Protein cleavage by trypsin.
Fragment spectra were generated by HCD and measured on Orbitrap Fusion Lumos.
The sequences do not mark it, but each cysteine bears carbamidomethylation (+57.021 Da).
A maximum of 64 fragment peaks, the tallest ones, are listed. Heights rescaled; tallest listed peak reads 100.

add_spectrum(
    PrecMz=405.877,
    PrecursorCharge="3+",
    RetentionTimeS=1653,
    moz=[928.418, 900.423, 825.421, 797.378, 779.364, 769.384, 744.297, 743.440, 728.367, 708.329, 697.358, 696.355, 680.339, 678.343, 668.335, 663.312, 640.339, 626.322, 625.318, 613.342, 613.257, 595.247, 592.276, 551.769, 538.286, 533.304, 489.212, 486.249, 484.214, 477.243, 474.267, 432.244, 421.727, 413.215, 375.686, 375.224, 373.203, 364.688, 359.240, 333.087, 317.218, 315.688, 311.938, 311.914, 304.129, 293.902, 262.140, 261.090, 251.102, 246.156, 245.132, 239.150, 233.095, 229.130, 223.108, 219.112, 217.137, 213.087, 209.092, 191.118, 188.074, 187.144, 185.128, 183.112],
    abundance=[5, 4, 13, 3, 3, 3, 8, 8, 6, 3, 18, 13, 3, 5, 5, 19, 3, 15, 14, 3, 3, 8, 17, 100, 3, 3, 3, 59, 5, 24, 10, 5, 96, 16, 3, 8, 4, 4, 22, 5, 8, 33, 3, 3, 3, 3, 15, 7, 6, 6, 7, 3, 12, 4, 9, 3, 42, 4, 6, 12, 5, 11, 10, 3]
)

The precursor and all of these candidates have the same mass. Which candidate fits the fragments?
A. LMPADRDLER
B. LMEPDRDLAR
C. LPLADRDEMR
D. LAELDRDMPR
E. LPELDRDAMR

The answer is B. For the b and y ions, the match counts are 4 for A, 9 for B, 1 for C, 2 for D and 1 for E.

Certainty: 99%
Fragment assignments:
  185.13 int. LA
  213.09 int. PD
  217.14 a2
  229.13 y2-NH3
  233.10 int. ME-CO
  245.13 b2
  246.16 y2
  261.09 int. ME
  315.69 y5^2
  359.24 y3
  364.69 y6-NH3^2
  373.20 y6^2
  413.22 y7-NH3^2
  421.73 y7^2
  474.27 y4
  477.24 y8-H2O^2
  484.21 int. PDRD
  486.25 y8^2
  551.77 y9^2
  613.34 y5-NH3
  668.34 int. PDRDLA
  728.37 y6-NH3
  825.42 y7-NH3
Probable second peptide in the scan: FACDGLK (2+), giving b2 219.11, y3 317.22, y4 432.24, y5 592.28, y6 663.31